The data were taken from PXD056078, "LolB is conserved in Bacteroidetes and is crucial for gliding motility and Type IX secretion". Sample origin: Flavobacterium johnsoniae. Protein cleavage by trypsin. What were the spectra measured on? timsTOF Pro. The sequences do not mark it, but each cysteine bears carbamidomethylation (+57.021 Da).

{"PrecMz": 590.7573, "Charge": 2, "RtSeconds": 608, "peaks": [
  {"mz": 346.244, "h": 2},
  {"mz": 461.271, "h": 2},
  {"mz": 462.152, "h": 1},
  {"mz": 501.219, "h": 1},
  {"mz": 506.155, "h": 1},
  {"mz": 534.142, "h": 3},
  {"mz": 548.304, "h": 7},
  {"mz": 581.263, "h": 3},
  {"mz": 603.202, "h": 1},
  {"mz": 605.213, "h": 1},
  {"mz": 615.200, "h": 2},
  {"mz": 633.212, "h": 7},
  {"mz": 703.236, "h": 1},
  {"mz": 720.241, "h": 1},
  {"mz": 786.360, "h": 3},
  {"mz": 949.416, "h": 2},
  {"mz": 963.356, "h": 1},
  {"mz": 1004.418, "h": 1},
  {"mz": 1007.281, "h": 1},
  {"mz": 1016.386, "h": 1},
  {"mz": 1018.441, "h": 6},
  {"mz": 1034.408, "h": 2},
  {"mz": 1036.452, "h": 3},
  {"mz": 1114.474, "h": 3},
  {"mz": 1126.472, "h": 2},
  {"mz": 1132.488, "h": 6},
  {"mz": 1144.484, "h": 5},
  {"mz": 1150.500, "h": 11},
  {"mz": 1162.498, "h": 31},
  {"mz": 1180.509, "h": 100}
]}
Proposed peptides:
  SGSYDVSDKAK with an aluminium ion in place of three protons (+23.958 Da) (unlocalised): 90%
Source protein: Chemotaxis protein MotB (SAMN05444388_11065, A0A1M5SNU0); Species: Flavobacterium johnsoniae
Labelled peaks: 1180.509 parent, 548.304 y5, 633.212 b6, 1018.441 y9-H2O, 1036.452 y9, 534.142 b5, 786.360 y7, 1034.408 b10, 346.244 y3, 615.200 b6-H2O, 461.271 y4, 949.416 y8, 605.213 a6, 1016.386 b10-H2O, 963.356 b9, 720.241 b7